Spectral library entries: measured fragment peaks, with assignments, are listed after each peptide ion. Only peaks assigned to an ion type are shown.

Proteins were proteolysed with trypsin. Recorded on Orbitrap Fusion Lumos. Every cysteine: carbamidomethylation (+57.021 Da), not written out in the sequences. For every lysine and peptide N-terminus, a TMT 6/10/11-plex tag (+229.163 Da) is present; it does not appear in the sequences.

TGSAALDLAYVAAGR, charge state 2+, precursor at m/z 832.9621
(112.086) 6 [immonium R-NH3]
(136.075) 22 [immonium Y]
(158.092) 14 [y1-NH3]
(175.118) 48 [y1]
(215.113) 9 [y2-NH3]
(230.170) 100 [cleaved tag]
(235.107) 11 [AY internal]
(300.155) 14 [ALD internal]
(303.223) 18 [a1]
(331.217) 24 [b1]
(371.192) 9 [AALD internal]
(374.215) 12 [y4]
(388.238) 9 [b2]
(447.277) 18 [a3]
(475.271) 26 [b3]
(546.307) 32 [b4]
(617.344) 39 [b5]
(707.383) 15 [y7]
(730.431) 12 [b6]
(820.466) 73 [y8]
(845.455) 86 [b7]
(958.536) 19 [b8]
(1029.577) 20 [b9]
(1334.705) 10 [y14]
How sure: almost certain, 99%

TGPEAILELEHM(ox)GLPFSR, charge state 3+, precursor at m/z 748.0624
(102.055) 3 [immonium E]
(110.071) 23 [immonium H]
(175.118) 13 [y1]
(230.170) 11 [cleaved tag]
(239.113) 4 [EH-CO internal]
(245.124) 5 [y2-NH3]
(267.108) 9 [EH internal]
(285.100) 4 [HM(ox) internal]
(303.222) 3 [a1]
(331.217) 7 [b1]
(388.239) 9 [b2]
(480.739) 12 [y8++]
(485.259) 12 [LELE internal]
(489.245) 15 [y4-NH3]
(506.272) 34 [y4]
(586.339) 7 [a4]
(614.334) 39 [b4]
(619.355) 7 [y5]
(657.376) 11 [a5]
(676.377) 37 [y6]
(685.371) 100 [b5]
(726.730) 9 [precursor-CH4SO+++]
(759.414) 51 [y7-CH4SO]
(770.461) 11 [a6]
(798.456) 72 [b6]
(823.411) 5 [y7]
(896.474) 49 [y8-CH4SO]
(911.540) 17 [b7]
(960.469) 6 [y8]
(1012.585) 4 [a8]
(1025.517) 18 [y9-CH4SO]
(1040.582) 44 [b8]
(1089.517) 5 [y9]
(1138.598) 11 [y10-CH4SO]
(1153.670) 9 [b9]
(1202.592) 3 [y10]
(1267.642) 11 [y11-CH4SO]
(1282.710) 20 [b10]
(1380.724) 7 [y12-CH4SO]
(1623.837) 5 [b13]
(1736.901) 4 [b14]
How sure: almost certain, 99%